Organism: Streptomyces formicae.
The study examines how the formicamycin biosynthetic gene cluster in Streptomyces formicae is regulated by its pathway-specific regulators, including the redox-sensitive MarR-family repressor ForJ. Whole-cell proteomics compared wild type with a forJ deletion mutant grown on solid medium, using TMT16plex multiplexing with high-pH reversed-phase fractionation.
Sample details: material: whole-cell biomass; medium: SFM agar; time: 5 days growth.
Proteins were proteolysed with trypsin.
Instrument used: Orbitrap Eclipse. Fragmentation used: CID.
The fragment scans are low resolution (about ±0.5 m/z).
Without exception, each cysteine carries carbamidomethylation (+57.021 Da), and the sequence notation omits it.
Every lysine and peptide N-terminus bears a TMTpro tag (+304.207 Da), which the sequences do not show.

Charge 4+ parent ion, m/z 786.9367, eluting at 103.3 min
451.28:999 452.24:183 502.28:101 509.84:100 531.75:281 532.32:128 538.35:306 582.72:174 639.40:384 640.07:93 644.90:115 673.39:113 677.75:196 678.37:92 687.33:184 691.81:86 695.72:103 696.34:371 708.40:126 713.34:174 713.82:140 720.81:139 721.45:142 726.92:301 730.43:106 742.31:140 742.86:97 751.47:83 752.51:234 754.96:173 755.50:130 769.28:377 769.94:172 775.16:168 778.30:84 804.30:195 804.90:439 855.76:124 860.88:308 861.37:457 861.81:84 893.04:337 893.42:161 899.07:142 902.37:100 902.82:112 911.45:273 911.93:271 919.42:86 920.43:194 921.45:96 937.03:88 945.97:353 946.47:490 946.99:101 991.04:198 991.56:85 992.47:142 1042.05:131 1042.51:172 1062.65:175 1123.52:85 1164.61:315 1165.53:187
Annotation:
  451.28 y1 +K
  708.40 y4 +GSL
  1062.65 y7 +PWA
  991.04 y16(2+)
  532.32 b3 +AVG
  920.43 b7
  1164.61 b9 +PF
  992.47 b17(2+)
  1042.05 b18(2+) +V
  902.37 b7-H2O
  452.24 y1 M+1
  921.45 b7 M+1
  1165.53 b9 M+1
What it could be:
- AVGDDTGPFPEPVALNVVPWAGSLK 0.90
Calculated monoisotopic mass: 3143.7152 Da; Precursor mass error: +0.8 ppm; Share of listed intensity explained: 23%; Bonds covered: 7 of 24; Protein's organism: Streptomyces formicae; Observed mass: 3143.718 Da; Order taken from the database: A1-G3, D4-G7, P8-F9, P10-V17, P19-A21, G22-L24